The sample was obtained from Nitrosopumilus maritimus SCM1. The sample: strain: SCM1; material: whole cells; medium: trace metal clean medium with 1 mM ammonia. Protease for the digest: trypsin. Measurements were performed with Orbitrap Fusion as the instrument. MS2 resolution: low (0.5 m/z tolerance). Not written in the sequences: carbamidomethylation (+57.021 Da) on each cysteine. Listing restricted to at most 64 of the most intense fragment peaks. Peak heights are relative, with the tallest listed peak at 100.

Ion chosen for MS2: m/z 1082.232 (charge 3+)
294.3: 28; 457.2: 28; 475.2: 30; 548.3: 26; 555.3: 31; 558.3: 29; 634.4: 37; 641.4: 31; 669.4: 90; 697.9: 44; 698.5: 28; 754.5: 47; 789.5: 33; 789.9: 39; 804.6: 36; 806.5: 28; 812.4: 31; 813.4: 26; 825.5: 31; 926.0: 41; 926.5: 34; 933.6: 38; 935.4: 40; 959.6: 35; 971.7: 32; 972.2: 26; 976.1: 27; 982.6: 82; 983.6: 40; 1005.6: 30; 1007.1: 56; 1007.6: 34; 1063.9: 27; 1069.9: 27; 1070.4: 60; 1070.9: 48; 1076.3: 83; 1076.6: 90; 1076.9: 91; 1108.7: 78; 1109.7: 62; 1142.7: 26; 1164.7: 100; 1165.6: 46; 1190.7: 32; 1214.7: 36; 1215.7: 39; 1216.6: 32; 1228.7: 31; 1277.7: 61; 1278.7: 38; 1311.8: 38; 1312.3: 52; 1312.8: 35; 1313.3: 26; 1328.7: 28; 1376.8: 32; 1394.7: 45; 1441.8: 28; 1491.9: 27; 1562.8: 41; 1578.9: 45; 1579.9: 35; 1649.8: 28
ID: QPYLRPTQQGNAGIAASDVICAEGLNLIFK [90%]
PTMs: only the fixed ones
Elemental formula: C143H230N40O44S
Calculated monoisotopic mass: 3243.6710 Da
Backbone bonds with an ion: 11 of 29
Source protein: Beta-lactamase domain protein (Nmar_1358, A9A2L5)
Organism: Nitrosopumilus maritimus
Order not shown by the fragments: Q1-P2, Y3-A15, C21-A22, G24-L25, N26-I28, F29-K30
Annotation:
294.3: 28 "y(2)"; 457.2: 28 "none"; 475.2: 30 "none"; 548.3: 26 "none"; 555.3: 31 "none"; 558.3: 29 "none"; 634.4: 37 "y(5)"; 641.4: 31 "none"; 669.4: 90 "none"; 697.9: 44 "none"; 698.5: 28 "none"; 754.5: 47 "none"; 789.5: 33 "none"; 789.9: 39 "none"; 804.6: 36 "y(7)"; 806.5: 28 "none"; 812.4: 31 "none"; 813.4: 26 "none"; 825.5: 31 "y(15)++"; 926.0: 41 "none"; 926.5: 34 "none"; 933.6: 38 "y(8)"; 935.4: 40 "b(18)++"; 959.6: 35 "none"; 971.7: 32 "none"; 972.2: 26 "none"; 976.1: 27 "none"; 982.6: 82 "none"; 983.6: 40 "none"; 1005.6: 30 "none"; 1007.1: 56 "none"; 1007.6: 34 "y(28)+++"; 1063.9: 27 "none"; 1069.9: 27 "none"; 1070.4: 60 "none"; 1070.9: 48 "none"; 1076.3: 83 "none"; 1076.6: 90 "prec-H2O+++"; 1076.9: 91 "none"; 1108.7: 78 "none"; 1109.7: 62 "none"; 1142.7: 26 "none"; 1164.7: 100 "y(10)"; 1165.6: 46 "y(10) M+1"; 1190.7: 32 "none"; 1214.7: 36 "none"; 1215.7: 39 "none"; 1216.6: 32 "none"; 1228.7: 31 "none"; 1277.7: 61 "y(11)"; 1278.7: 38 "y(11) M+1"; 1311.8: 38 "none"; 1312.3: 52 "none"; 1312.8: 35 "none"; 1313.3: 26 "none"; 1328.7: 28 "none"; 1376.8: 32 "y(12)"; 1394.7: 45 "none"; 1441.8: 28 "none"; 1491.9: 27 "y(13)"; 1562.8: 41 "none"; 1578.9: 45 "y(14)"; 1579.9: 35 "y(14) M+1"; 1649.8: 28 "y(15)"